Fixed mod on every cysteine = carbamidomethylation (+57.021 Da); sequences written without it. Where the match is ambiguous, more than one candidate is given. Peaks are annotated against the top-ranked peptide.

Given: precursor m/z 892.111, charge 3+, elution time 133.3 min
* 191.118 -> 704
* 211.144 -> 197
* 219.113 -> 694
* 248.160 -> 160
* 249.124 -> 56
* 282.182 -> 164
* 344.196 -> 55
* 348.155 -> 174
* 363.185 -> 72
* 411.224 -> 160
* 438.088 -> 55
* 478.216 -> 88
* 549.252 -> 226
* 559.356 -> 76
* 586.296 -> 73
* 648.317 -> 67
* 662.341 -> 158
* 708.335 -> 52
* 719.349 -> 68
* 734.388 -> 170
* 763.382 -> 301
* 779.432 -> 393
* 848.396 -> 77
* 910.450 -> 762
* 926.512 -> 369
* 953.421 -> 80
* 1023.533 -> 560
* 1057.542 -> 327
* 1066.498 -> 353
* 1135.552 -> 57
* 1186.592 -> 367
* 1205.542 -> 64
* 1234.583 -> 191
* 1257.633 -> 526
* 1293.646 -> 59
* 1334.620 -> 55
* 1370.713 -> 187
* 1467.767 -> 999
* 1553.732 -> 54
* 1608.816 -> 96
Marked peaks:
910.450 → y8
191.118 → a2
219.113 → b2
1023.533 → y9
1066.498 → b9
763.382 → y7
549.252 → y5
211.144 → int(LP)
1234.583 → b11
348.155 → b3
282.182 → int(LPA)
248.160 → y2
662.341 → y6
1608.816 → y15
478.216 → y4
953.421 → b8
586.296 → int(PAFGNV)
363.185 → y3
1293.646 → y12
249.124 → int(FT)
Best hit: AFEASYFHLPAFGNVIFTIADDTK 99%
Chemical formula: C127H180N28O36 | Explained intensity: 55% | Source protein: Carbamoyl phosphate synthase large chain (carB, Q8DUP3) | Protein positions: 924-947 | Protein's organism: Streptococcus mutans | Measured neutral mass: 2673.311 Da

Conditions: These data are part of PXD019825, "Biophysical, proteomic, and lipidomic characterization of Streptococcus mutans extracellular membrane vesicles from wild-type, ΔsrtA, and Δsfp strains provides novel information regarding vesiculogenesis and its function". The biological source of the sample is Streptococcus mutans serotype C. Proteins were cut into peptides with trypsin. Instrument = Q Exactive HF.